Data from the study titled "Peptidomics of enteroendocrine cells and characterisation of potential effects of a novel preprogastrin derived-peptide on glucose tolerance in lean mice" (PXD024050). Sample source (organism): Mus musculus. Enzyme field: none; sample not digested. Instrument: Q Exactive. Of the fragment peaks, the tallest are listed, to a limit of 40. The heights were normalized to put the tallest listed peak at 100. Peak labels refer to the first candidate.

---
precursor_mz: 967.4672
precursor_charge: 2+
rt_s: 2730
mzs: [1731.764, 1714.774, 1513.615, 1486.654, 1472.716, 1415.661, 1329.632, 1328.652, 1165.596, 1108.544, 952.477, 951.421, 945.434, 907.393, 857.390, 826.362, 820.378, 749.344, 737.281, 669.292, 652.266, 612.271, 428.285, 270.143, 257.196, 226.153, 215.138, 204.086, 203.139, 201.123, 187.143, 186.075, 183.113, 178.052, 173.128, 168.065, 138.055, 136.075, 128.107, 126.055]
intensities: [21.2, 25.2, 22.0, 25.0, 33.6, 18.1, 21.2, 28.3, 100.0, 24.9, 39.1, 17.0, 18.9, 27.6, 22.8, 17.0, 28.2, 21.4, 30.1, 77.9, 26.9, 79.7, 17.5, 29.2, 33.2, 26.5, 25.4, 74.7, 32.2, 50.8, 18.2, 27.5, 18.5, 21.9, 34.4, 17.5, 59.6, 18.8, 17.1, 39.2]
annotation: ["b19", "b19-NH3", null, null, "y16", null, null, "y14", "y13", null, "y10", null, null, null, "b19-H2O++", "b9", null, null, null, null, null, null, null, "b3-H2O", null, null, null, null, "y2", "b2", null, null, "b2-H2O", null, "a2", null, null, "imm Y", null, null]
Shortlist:
#1 VTSSSGSYGGVRGGSFSGTLA (prob. 0.90)
PTMs: none; Elemental formula: C81H128N24O31; Calculated monoisotopic mass: 1932.9177 Da; Explained intensity: 37%; Backbone bonds with an ion: 7 of 20; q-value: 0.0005; Protein: Keratin, type I cytoskeletal 19 (Krt19, P19001); Observed mass: 1932.920 Da; Residues whose order the peaks leave open: V1-T2, G6-S7, G10-V11, R12-T19, L20-A21